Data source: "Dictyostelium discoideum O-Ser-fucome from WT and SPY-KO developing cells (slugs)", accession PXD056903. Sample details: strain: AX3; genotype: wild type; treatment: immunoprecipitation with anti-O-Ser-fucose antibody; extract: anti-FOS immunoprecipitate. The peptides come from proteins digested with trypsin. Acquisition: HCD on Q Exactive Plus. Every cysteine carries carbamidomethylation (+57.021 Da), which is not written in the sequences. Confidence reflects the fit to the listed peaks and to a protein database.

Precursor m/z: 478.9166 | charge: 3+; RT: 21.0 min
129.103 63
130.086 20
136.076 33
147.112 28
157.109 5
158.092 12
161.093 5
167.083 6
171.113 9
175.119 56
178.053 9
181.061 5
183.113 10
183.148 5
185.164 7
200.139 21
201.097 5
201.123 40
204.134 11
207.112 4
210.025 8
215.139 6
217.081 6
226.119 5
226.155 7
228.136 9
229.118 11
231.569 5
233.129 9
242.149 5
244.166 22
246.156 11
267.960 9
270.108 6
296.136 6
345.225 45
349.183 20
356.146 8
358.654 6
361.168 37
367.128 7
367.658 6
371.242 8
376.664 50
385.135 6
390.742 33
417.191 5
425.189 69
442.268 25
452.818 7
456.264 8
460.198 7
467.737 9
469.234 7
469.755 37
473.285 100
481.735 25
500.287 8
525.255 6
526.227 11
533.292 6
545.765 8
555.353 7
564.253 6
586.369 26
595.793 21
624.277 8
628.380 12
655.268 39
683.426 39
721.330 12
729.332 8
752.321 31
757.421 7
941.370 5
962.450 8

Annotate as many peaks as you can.
473.285	y4
425.189	b8^2+
175.119	y1
376.664	b7^2+
345.225	y3
655.268	b6
683.426	y6
390.742	y7^2+
752.321	b7
586.369	y5
481.735	b9^2+
200.139	internal QV-CO
158.092	y1-NH3
526.227	b5
246.156	y2
171.113	internal VA
228.136	internal QV
456.264	y4-NH3
962.450	b9
545.765	b10^2+
356.146	internal EEP
367.658	b7-H2O^2+
296.136	internal SAH
161.093	a2
242.149	internal LQ
157.109	y1-H2O

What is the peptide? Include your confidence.
TSAHEEPPLQVAR
Certainty: secure, 99%

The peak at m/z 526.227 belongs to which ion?
mz=526.227; ion=b5; description=the first 5 residues (TSAHE), charge 1+